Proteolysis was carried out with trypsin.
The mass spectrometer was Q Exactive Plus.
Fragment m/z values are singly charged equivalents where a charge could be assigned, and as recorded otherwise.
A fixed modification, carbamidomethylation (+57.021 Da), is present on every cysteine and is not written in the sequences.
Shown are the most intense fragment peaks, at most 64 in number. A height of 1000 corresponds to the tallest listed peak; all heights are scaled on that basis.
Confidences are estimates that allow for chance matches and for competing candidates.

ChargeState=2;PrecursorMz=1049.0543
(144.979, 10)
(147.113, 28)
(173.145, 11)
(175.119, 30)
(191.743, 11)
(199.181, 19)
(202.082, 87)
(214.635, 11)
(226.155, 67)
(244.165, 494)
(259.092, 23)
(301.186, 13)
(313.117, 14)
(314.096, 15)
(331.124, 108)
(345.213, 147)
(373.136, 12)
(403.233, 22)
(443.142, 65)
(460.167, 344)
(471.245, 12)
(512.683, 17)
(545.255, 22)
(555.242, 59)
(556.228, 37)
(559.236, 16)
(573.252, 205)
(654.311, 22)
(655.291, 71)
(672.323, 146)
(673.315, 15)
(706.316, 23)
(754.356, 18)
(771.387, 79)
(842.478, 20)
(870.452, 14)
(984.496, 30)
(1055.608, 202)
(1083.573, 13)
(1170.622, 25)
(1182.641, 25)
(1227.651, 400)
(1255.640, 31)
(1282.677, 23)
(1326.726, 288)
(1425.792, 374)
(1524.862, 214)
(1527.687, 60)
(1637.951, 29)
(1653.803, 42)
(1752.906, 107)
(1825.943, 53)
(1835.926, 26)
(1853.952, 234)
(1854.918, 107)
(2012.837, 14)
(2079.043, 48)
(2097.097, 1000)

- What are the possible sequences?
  {"SNEEIVVVGDGRPMGIVTPK": "99%"}

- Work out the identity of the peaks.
  2097.097 (p) | 244.165 (y2) | 1227.651 (y12) | 1425.792 (y14) | 460.167 (b4) | 1326.726 (y13) | 1853.952 (b18) | 1524.862 (y15) | 573.252 (b5) | 1055.608 (y10) | 345.213 (y3) | 672.323 (b6) | 331.124 (b3) | 1752.906 (b17) | 202.082 (b2) | 771.387 (b7) | 655.291 (b6-NH3) | 226.155 (y2-H2O) | 443.142 (b4-NH3) | 555.242 (b5-H2O) | 1825.943 (a18) | 1653.803 (b16) | 556.228 (b5-NH3) | 1255.640 (b12) | 1637.951 (y16) | 147.113 (y1) | 1835.926 (b18-H2O) | 1170.622 (y11) | 259.092 (internal EE) | 545.255 (a5) | 654.311 (b6-H2O) | 842.478 (y8) | 754.356 (b7-NH3) | 314.096 (b3-NH3) | 313.117 (b3-H2O) | 870.452 (b8) | 471.245 (internal EEIV) | 373.136 (internal NEE)

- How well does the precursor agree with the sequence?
  The error is +0.2 ppm, given a calculated m/z of 1049.0541.

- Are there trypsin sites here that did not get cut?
  No missed sites.

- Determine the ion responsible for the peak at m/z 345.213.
  mz=345.213; ion=y3; description=the last 3 residues (TPK), charge 1+